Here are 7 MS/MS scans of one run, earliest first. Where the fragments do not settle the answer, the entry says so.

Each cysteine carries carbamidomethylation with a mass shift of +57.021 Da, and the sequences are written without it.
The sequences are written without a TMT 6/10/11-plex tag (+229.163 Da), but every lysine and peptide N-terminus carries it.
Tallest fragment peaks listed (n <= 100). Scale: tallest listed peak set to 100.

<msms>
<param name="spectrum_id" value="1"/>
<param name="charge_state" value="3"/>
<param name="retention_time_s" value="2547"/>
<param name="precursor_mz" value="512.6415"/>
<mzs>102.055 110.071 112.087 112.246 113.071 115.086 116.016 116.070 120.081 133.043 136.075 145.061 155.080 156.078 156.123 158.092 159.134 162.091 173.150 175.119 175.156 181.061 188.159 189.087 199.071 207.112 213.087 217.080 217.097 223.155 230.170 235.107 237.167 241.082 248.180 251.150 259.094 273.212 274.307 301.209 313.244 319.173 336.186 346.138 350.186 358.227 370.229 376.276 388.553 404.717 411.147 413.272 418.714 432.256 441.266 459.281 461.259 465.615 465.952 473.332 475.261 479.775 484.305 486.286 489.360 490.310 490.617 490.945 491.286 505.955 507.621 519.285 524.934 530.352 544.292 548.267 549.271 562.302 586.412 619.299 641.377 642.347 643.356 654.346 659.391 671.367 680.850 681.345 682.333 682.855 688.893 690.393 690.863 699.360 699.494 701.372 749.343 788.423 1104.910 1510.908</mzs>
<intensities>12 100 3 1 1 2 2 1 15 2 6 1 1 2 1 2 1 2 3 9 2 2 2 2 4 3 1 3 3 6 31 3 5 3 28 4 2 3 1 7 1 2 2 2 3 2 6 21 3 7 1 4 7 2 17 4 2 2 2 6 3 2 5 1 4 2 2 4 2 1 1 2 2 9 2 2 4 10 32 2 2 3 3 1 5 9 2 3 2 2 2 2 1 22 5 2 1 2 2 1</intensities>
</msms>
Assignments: y1 +K at 376.28 | y2 +L at 489.36 | y3 +P at 586.41 | y4 +L at 699.49 | b4 at 562.30 | b5 +H at 699.36 | b5^2+ at 350.19 | b6^2+ +H at 418.71 | b7^2+ +L at 475.26 | b4-H2O at 544.29 | b5-H2O at 681.35 | a5 at 671.37 | imm H at 110.07 | tag ion at 230.17
Suggested sequence: GSTSHHLPLK selected as M+1 [0.99]
Elemental formula: C63[13C]8H117N17[15N]2O18; Bond coverage: 6 of 9; Protein's organism: Canis lupus; Observed mass: 1534.903 Da (M+1 peak); Order not fixed by the main ion series: G1-S4

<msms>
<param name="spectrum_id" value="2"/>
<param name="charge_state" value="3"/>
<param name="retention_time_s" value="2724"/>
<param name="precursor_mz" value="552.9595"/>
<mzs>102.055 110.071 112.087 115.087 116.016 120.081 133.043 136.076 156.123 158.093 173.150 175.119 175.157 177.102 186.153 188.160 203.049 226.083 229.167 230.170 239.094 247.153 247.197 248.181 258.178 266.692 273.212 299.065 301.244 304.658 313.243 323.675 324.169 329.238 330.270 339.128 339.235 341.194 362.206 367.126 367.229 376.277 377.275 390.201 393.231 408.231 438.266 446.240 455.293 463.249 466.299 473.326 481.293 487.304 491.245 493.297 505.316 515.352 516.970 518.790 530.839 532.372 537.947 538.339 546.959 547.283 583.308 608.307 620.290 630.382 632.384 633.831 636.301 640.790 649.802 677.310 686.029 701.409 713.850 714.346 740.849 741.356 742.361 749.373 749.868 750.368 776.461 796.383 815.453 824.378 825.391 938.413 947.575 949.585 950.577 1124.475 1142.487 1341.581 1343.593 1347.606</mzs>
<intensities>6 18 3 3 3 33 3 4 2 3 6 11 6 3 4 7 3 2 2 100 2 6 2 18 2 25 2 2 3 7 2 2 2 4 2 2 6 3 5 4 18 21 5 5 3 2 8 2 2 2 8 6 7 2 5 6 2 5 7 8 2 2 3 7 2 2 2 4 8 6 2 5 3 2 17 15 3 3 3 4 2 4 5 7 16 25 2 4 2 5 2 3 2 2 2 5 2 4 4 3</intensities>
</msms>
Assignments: y1 +K at 376.28 | y2 +R at 532.37 | y2^2+ at 266.69 | y7^2+ at 518.79 | y8^2+ +E at 583.31 | y9^2+ +T at 633.83 | b1 +C at 390.20 | b2 +T at 491.25 | b3 +E at 620.29 | b4 +G at 677.31 | b5 +F at 824.38 | b6 +N at 938.41 | b8 +AD at 1124.48 | b9^2+ +R at 640.79 | y2-NH3 at 515.35 | y2-NH3^2+ at 258.18 | y3-NH3 at 630.38 | y4-NH3 at 701.41 | y5-NH3 at 815.45 | y5-NH3^2+ at 408.23 | a1 at 362.21 | a2 at 463.25 | a5 at 796.38 | imm E at 102.06 | imm R-NH3 at 112.09 | imm F at 120.08 | imm C(cam) at 133.04 | tag ion at 230.17
Suggested sequence: CTEGFNADRK selected as M+1 [0.99]
Elemental formula: C64[13C]8H116N18[15N]2O22S; Bond coverage: 8 of 9; Protein's organism: Canis lupus; Observed mass: 1655.857 Da (M+1 peak); Order not fixed by the main ion series: A7-D8

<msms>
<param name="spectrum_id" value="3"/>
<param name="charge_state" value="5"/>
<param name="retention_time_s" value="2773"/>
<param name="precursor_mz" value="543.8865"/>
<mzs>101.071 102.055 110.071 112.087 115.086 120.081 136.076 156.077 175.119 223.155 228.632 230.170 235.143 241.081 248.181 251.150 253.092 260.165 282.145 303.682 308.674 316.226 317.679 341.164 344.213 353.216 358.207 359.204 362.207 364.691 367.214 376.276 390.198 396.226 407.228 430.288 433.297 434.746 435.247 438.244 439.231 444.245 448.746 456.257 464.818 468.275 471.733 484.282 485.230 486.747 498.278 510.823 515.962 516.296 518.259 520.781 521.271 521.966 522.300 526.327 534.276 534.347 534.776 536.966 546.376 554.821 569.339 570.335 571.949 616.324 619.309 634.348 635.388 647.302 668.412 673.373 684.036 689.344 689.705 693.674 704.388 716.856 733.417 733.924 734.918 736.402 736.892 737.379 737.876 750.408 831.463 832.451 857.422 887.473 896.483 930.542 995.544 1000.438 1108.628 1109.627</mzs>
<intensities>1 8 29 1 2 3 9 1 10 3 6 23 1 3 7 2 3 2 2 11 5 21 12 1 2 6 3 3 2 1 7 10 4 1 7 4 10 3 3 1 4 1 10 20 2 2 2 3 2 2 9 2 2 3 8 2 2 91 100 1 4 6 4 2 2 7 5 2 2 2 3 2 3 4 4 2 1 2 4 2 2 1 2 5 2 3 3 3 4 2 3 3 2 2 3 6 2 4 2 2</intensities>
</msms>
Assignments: y1 +K at 376.28 | y2 +G at 433.30 | y3 +T at 534.35 | y4 +T at 635.39 | y5 +D at 750.41 | y6 +H at 887.47 | y6^2+ at 444.25 | y14^3+ at 689.71 | b1 +C at 390.20 | b2 +Q at 518.26 | b3 +E at 647.30 | b10^2+ at 857.42 | b10^3+ at 571.95 | b13^3+ +IHD at 693.67 | a1 at 362.21 | a3 at 619.31 | imm Q at 101.07 | imm E at 102.06 | imm H at 110.07 | tag ion at 230.17
Suggested sequence: CQEPCKDTVHIHDTTGK selected as M+2 [0.90]
Elemental formula: C106[13C]12H192N29[15N]3O36S2; Bond coverage: 10 of 16; Protein's organism: Canis lupus; Observed mass: 2714.396 Da (M+2 peak); Order not fixed by the main ion series: P4-H10

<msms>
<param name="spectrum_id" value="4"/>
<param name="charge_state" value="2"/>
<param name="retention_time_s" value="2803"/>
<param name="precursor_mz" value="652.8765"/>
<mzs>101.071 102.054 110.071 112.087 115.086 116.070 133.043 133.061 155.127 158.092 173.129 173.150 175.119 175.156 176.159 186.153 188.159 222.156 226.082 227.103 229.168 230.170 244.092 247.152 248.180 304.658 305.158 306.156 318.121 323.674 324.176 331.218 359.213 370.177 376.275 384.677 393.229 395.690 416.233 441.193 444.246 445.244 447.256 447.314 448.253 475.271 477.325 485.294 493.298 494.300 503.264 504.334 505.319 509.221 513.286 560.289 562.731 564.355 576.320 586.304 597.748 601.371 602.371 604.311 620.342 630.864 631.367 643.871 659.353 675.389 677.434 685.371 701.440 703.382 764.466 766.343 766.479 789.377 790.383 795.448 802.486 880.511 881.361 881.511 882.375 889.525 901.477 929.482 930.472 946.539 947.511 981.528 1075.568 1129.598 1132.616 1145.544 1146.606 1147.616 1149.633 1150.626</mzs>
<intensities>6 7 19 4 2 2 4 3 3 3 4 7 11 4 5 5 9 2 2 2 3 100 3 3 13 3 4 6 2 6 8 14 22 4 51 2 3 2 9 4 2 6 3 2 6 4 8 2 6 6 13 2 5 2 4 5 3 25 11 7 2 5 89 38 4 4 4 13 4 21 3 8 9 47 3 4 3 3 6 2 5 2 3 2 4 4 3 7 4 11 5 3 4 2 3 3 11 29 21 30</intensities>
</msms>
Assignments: y1 +K at 376.28 | y2 +E at 505.32 | y3 +P at 602.37 | y4 +V at 701.44 | y5 +T at 802.49 | y6 +S at 889.53 | y7 +G at 946.54 | b1 +E at 359.21 | b2 +G at 416.23 | b3 +S at 503.26 | b4 +T at 604.31 | b5 +V at 703.38 | b7 +PE at 929.48 | y5-NH3^2+ at 393.23 | b4-H2O at 586.30 | b5-H2O at 685.37 | a1 at 331.22 | a3 at 475.27 | a4 at 576.32 | a5 at 675.39 | a7 at 901.48 | precursor-H2O^2+ at 643.87 | imm E at 102.05 | tag ion at 230.17
Suggested sequence: EGSTVPEK [0.99]
Elemental formula: C51[13C]8H99N11[15N]2O19; Precursor mass error: -0.4 ppm; Bond coverage: 7 of 7; Observed mass: 1303.738 Da; Order not fixed by the main ion series: none

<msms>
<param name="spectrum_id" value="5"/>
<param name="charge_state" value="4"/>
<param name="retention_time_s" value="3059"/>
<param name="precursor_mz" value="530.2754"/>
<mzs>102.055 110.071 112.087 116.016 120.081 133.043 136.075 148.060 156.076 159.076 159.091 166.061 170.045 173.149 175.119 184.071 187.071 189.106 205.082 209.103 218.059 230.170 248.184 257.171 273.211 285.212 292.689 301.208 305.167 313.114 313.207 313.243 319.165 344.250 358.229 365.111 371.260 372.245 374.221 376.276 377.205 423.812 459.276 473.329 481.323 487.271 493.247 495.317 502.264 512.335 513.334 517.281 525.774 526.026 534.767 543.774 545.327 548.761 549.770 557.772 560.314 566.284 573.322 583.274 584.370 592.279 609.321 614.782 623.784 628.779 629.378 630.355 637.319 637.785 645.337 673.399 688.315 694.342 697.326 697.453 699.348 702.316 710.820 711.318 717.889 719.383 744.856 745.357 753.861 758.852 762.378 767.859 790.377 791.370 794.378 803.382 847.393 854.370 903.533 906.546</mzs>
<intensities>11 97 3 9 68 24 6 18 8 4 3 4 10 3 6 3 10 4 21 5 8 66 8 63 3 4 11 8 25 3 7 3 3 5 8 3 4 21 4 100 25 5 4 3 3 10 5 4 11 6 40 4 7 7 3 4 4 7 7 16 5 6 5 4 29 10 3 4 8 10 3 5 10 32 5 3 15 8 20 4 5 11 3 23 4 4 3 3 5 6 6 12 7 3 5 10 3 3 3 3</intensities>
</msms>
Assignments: y1 +K at 376.28 | y2 +H at 513.33 | y2^2+ at 257.17 | y3 +A at 584.37 | y3^2+ at 292.69 | y4 +L at 697.45 | b1 +Q at 358.23 | b2 +E at 487.27 | b6^2+ at 493.25 | b7^2+ +E at 557.77 | b8^2+ +C at 637.79 | b9^2+ +F at 711.32 | b10^2+ +L at 767.86 | b11^2+ +A at 803.38 | b7-H2O^2+ at 548.76 | b8-H2O^2+ at 628.78 | b9-H2O^2+ at 702.32 | b10-H2O^2+ at 758.85 | b11-H2O^2+ at 794.38 | a2 at 459.28 | precursor-H2O^4+ at 525.77 | internal AH at 209.10 | imm E at 102.06 | imm H at 110.07 | imm R-NH3 at 112.09 | imm F at 120.08 | imm C(cam) at 133.04 | tag ion at 230.17 | precursor-H2O^4+ M+1 at 526.03
Suggested sequence: QEP(+15.99)DRNECFLAHK [0.50]
Observed mass: 2117.072 Da

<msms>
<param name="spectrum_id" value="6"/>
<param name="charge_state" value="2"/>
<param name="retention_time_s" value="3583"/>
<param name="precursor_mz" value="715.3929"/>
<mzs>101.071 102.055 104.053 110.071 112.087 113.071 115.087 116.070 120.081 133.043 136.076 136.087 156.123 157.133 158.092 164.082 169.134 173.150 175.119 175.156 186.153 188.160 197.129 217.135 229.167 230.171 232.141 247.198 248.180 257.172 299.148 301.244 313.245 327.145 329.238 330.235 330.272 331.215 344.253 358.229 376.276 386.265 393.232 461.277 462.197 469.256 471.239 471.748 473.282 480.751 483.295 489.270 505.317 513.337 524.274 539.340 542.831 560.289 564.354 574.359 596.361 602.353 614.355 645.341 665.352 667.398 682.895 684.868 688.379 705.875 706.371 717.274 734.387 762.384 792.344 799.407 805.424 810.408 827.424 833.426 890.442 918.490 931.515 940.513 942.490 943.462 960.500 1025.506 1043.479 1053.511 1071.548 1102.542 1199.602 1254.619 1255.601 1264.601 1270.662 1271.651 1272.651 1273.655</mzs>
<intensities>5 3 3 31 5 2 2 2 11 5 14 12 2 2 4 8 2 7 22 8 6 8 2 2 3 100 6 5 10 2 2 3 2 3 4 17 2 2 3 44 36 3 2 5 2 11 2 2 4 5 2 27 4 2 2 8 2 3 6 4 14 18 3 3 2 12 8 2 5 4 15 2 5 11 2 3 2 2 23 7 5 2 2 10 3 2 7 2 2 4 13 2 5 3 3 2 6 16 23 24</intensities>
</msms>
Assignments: y1 +K at 376.28 | y2 +Y at 539.34 | y3 +G at 596.36 | y4 +A at 667.40 | y5 +C at 827.42 | y6 +I at 940.51 | y7 +M at 1071.55 | b1 +Q at 358.23 | b2 +M at 489.27 | b3 +I at 602.35 | b4 +C at 762.38 | b5 +A at 833.43 | b6 +G at 890.44 | b7 +Y at 1053.51 | y5-NH3 at 810.41 | a1 at 330.24 | a2 at 461.28 | a3 at 574.36 | a4 at 734.39 | a5 at 805.42 | a7 at 1025.51 | precursor-NH3^2+ at 706.37 | imm Q at 101.07 | imm M at 104.05 | imm C(cam) at 133.04 | imm Y at 136.08 | tag ion at 230.17
Suggested sequence: QMICAGYK selected as M+1 [0.99]
Elemental formula: C57[13C]8H107N13[15N]2O16S2; Bond coverage: 7 of 7; Protein's organism: Canis lupus; Observed mass: 1428.771 Da (M+1 peak); Order not fixed by the main ion series: none

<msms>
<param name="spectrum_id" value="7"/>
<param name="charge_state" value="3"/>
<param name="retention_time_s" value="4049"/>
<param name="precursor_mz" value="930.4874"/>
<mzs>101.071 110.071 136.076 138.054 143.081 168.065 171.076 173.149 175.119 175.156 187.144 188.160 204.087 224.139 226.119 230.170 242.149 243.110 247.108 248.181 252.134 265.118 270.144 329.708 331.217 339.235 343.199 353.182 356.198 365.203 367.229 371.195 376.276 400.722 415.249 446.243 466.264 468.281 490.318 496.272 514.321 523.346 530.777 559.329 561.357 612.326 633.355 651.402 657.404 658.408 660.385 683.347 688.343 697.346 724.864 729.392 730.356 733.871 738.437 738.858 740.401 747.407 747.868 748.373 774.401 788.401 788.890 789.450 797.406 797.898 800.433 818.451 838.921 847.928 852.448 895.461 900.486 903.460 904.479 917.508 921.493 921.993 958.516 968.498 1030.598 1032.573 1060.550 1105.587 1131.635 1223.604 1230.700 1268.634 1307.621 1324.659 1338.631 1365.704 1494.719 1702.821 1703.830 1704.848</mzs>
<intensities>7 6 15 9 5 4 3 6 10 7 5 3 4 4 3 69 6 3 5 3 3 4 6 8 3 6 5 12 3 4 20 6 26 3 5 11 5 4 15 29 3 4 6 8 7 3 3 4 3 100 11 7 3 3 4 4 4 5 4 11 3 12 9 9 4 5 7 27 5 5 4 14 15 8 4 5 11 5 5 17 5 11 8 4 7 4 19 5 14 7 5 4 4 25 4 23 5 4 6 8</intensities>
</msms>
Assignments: y1 +K at 376.28 | y2 +N at 490.32 | y3 +A at 561.36 | y4 +P at 658.41 | y4^2+ at 329.71 | y5 +M at 789.45 | y6 +Q at 917.51 | y7 +I at 1030.60 | y8 +T at 1131.64 | y9 +V at 1230.70 | b1 +T at 331.22 | b2 +D at 446.24 | b3 +L at 559.33 | b4 +T at 660.39 | b5 +S at 747.41 | b6 +A at 818.45 | b8 +NQ at 1060.55 | b9 +Y at 1223.60 | y6-NH3 at 900.49 | y12-H2O^2+ at 774.40 | b5-H2O at 729.39 | b6-H2O at 800.43 | b12-CH4SO at 1494.72 | internal TIQ at 343.20 | imm Q at 101.07 | imm Y at 136.08 | tag ion at 230.17
Suggested sequence: TDLTSANQYM(+15.99)STVTIQMPANK selected as M+1 [0.90]
Elemental formula: C113[13C]8H200N28[15N]2O40S2; Bond coverage: 17 of 20; Protein's organism: Canis lupus; Observed mass: 2788.440 Da (M+1 peak); Order not fixed by the main ion series: N7-Q8, M10-T12

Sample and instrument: The sample was prepared from Canis lupus. Sample details: material: serum. Proteolysis: trypsin. Tandem mass spectra were obtained on Q Exactive.